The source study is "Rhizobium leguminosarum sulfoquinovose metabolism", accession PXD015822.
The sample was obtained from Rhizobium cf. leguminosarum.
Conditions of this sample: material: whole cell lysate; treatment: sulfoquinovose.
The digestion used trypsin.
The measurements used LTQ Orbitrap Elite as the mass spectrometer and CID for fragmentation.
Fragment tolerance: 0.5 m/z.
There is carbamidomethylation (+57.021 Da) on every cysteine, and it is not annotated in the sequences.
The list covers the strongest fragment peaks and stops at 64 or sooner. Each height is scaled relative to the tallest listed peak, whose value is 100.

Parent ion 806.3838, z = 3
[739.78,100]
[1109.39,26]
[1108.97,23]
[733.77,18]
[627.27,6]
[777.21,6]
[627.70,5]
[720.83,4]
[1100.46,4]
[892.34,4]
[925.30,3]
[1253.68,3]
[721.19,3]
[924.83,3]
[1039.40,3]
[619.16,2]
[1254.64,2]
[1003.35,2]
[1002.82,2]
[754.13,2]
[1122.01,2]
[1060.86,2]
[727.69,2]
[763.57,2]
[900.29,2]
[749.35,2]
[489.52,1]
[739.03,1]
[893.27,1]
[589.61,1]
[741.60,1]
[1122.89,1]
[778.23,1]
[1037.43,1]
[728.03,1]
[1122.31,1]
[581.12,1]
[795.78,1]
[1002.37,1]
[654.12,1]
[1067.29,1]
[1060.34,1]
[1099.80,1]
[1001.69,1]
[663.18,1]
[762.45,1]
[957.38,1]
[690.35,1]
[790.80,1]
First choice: SLPDGVEETHISLFDGTNCGLR
Conf.: firm, 99%
Molecular formula: C102H161N29O37S; Precursor error: -1.4 ppm; Explained intensity: 65%; Backbone bonds with an ion: 7 of 21; Order not shown by the fragments: S1-L2, P3-D4, G5-V6, E7-L13, G16-T17, N18-R22
Annotated peaks:
y5: 619.16
y20-H2O 3+: 733.77
y20 3+: 739.78
y7: 777.21
y7 isotope: 778.23
y8: 892.34
y8 isotope: 893.27
y16 2+: 925.30
y18 2+: 1003.35
y9: 1039.40
y20 2+: 1109.39